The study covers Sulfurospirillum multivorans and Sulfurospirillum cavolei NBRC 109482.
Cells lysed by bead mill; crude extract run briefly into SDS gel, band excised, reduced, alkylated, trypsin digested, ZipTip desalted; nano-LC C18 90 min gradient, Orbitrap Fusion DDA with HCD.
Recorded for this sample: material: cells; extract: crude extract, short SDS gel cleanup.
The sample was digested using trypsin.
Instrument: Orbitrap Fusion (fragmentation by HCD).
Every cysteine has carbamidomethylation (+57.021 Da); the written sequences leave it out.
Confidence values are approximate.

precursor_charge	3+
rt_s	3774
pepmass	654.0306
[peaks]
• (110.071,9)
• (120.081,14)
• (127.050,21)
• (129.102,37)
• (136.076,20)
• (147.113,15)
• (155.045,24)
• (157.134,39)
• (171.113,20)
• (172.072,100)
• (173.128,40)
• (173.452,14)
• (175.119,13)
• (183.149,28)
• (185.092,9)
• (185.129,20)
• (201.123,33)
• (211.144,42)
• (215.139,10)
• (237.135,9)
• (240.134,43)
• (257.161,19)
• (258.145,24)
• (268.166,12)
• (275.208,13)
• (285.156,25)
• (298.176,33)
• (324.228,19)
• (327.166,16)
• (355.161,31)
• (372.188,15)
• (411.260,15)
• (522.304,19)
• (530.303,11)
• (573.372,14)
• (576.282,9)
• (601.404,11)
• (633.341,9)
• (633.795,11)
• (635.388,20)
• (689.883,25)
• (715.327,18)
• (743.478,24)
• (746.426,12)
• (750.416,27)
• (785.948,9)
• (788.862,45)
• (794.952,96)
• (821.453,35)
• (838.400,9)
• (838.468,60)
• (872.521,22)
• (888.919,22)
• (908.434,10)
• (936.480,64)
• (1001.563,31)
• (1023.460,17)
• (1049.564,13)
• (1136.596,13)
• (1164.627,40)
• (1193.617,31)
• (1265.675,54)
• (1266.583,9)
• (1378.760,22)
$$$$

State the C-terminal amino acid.
K = lysine.

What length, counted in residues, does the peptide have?
Residue count: 18.

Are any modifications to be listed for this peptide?
No.

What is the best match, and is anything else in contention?
* GNISPLLTYEEGINALKK (prob. 99%)

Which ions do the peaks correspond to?
129.102 [y1-H2O], 136.076 [imm Y], 147.113 [y1], 155.045 [b2-NH3], 157.134 [internal-AL-CO], 171.113 [internal-GI], 172.072 [b2], 173.128 [internal-IS-CO], 183.149 [internal-PL-CO], 185.092 [internal-SP], 185.129 [internal-AL], 201.123 [internal-IS], 211.144 [internal-PL], 215.139 [internal-LT], 257.161 [a3], 275.208 [y2], 285.156 [b3], 298.176 [internal-ISP], 324.228 [internal-PLL], 355.161 [b4-NH3], 372.188 [b4], 411.260 [internal-ISPL], 573.372 [y5], 633.341 [y11²⁺], 689.883 [y12²⁺], 743.478 [y7], 746.426 [y13²⁺], 785.948 [y14-H2O²⁺], 794.952 [y14²⁺], 838.468 [y15²⁺], 872.521 [y8], 1001.563 [y9], 1164.627 [y10], 1265.675 [y11], 1378.760 [y12]

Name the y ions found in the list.
y1, y2, y5, y7, y8, y9, y10, y11, y12, y13, y14 and y15.